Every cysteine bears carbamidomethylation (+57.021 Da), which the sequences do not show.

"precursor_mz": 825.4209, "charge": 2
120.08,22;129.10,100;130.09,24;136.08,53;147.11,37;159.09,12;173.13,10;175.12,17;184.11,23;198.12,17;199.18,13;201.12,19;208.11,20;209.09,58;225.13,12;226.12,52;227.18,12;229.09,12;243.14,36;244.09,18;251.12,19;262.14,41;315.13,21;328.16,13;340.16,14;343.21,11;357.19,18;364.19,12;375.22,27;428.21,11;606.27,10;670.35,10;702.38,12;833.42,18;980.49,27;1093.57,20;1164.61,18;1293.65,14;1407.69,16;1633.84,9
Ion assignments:
147.11: y1 +K
262.14: y2 +D
375.22: y3 +I
702.38: y6 +NNV
833.42: y7 +M
980.49: y8 +F
1093.57: y9 +L
1164.61: y10 +A
1293.65: y11 +E
1407.69: y12 +N
243.14: b2 +NK
357.19: b3 +N
670.35: b6 +EAL
129.10: y1-H2O
130.09: y1-NH3
225.13: b2-H2O
226.12: b2-NH3
340.16: b3-NH3
229.09: internal NN
244.09: internal NE
315.13: internal NEA
328.16: internal NNV
428.21: internal NEAL
120.08: imm(F)
Match: NKNEALFMNNVIDK (secure)
Mods: none; Theoretical neutral mass: 1648.8243 Da; Precursor error: +1.8 ppm; Intensity explained: 65%; Backbone bonds with an ion: 10 of 13; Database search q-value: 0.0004; Protein match: 60S ribosomal protein L6, putative (PF3D7_1338200, A0A5K1K8V8); Residues: 152-165; Species: Plasmodium falciparum

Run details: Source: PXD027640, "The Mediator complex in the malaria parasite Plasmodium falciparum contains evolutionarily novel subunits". Taxon: Plasmodium falciparum 3D7. Sample conditions: strain: 3D7; genotype: PfMed31 HA-tagged; treatment: bait: PfMed31-HA. Protein digestion was performed with trypsin. Instrument used: Q Exactive.